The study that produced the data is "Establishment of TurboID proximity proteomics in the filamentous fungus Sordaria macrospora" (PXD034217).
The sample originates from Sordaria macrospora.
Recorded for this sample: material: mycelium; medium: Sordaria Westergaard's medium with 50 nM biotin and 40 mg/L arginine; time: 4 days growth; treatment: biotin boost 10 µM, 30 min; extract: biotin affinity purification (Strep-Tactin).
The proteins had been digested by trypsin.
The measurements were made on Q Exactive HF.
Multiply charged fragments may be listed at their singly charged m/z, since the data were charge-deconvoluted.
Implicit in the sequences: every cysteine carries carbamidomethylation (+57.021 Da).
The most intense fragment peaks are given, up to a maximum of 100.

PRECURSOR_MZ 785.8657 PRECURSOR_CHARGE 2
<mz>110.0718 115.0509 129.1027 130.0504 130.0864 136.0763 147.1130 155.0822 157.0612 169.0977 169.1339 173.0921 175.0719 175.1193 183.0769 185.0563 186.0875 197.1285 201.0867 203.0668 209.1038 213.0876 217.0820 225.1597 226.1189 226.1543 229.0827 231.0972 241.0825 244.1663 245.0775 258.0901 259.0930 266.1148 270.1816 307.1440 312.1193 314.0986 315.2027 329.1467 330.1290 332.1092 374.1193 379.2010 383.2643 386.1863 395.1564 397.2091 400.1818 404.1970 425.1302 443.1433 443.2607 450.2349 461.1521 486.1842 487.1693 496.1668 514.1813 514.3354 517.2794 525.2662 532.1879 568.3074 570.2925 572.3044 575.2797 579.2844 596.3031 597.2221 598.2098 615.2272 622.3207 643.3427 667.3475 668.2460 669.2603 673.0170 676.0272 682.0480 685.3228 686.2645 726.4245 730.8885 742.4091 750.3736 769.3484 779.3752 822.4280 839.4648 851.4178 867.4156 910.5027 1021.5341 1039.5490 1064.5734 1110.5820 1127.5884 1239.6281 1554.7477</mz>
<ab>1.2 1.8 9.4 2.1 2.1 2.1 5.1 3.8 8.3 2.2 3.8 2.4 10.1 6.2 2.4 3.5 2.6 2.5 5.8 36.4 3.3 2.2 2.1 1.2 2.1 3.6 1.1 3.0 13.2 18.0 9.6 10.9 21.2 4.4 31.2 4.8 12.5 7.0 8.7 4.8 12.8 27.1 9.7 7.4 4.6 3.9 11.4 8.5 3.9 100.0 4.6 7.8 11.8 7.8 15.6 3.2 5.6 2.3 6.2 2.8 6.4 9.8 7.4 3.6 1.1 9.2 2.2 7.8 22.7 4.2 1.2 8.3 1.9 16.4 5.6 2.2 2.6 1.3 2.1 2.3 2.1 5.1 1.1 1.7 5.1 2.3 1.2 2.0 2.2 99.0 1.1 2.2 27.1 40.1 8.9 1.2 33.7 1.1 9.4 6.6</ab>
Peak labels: 129.1027 y1-H2O, 130.0864 y1-NH3, 147.1130 y1, 169.0977 internal AP, 169.1339 internal PV-CO, 173.0921 internal EA-CO, 175.0719 a2, 183.0769 internal EA-H2O, 185.0563 b2-H2O, 197.1285 internal PV, 201.0867 internal EA, 203.0668 b2, 217.0820 internal DE-CO, 226.1543 y2-H2O, 231.0972 internal EE-CO, 241.0825 internal EE-H2O, 244.1663 y2, 245.0775 internal DE, 259.0930 internal EE, 312.1193 internal EEA-H2O, 314.0986 b3-H2O, 315.2027 y3, 329.1467 internal AEQ, 330.1290 internal EEA, 332.1092 b3, 374.1193 internal DEE, 397.2091 internal T[Formyl]APV, 400.1818 internal AEQA, 443.1433 b4-H2O, 443.2607 y4, 461.1521 b4, 514.1813 b5-H2O, 525.2662 internal PVAEQ, 532.1879 b5, 572.3044 y5, 596.3031 internal PVAEQA, 643.3427 y6, 742.4091 y7, 839.4648 y8, 910.5027 y9, 1021.5341 y10-H2O, 1039.5490 y10, 1110.5820 y11, 1239.6281 y12
Peptide candidates:
#1 SDEEAT[Formyl]APVAEQAPK 90%
Chemical formula: C65H103N17O28; Precursor error: +0.6 ppm; Intensity explained: 64%; Bonds covered: 13 of 14